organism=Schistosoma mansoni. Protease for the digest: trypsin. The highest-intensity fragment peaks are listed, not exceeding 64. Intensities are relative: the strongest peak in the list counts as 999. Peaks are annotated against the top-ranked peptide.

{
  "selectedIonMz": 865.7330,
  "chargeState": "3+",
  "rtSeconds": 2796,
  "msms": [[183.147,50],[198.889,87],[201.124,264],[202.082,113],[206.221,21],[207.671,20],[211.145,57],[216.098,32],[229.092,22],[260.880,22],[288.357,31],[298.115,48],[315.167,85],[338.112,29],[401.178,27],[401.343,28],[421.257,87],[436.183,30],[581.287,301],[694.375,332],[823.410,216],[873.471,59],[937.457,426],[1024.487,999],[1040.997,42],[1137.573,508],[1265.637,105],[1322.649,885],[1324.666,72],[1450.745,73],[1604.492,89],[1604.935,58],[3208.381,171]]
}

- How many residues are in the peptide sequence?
  Peptide length = 23 residues.

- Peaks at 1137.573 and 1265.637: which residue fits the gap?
  Spacing 128.064 -> glutamine (Q), residue mass 128.059.

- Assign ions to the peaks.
  421.257 [y3 +FVR], 581.287 [y4 +C[Carbamidomethyl]], 694.375 [y5 +L], 823.410 [y6 +E], 937.457 [y7 +N], 1024.487 [y8 +S], 1137.573 [y9 +L], 1265.637 [y10 +Q], 1322.649 [y11 +G], 1450.745 [y12 +K], 201.124 [b2 +SL], 315.167 [b3 +N], 202.082 [internal-NS], 229.092 [internal-NN]

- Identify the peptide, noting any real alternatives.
  SLNSNGDNNNDKGQLSNELC[Carbamidomethyl]FVR [99%]